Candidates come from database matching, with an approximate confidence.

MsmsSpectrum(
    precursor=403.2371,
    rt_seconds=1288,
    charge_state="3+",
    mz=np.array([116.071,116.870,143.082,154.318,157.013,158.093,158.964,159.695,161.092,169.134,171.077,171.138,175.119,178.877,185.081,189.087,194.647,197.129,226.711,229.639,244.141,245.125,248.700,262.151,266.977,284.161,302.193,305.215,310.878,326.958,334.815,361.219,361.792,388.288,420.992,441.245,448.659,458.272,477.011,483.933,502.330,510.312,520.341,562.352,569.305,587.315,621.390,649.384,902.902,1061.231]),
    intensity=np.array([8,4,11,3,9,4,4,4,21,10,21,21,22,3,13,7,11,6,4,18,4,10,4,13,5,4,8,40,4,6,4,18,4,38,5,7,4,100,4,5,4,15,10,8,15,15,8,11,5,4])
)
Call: (tmtpro)-AVSSTPVSR (confidence 60%); or (tmtpro)-AVSSPTVSR (confidence 15%)
Peak annotations under the best match: {"158.093": "y1-NH3", "175.119": "y1", "229.639": "y4^2", "244.141": "y2-H2O", "245.125": "y2-NH3", "262.151": "y2", "284.161": "int(PVS)", "305.215": "tag ion", "361.219": "y3", "441.245": "y4-NH3", "458.272": "y4", "562.352": "b3", "621.390": "a4", "649.384": "b4"}

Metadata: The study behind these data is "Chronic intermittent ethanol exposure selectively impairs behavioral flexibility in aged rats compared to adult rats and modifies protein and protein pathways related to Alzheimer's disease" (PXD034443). The analysed material came from Rattus norvegicus. Experimental condition: material: hippocampus; time: young adult (8 weeks old at start); tmt mix: ethanol gavage and water gavage rats; fraction: 13. Proteins were digested with trypsin. Spectrometer: Q Exactive HF.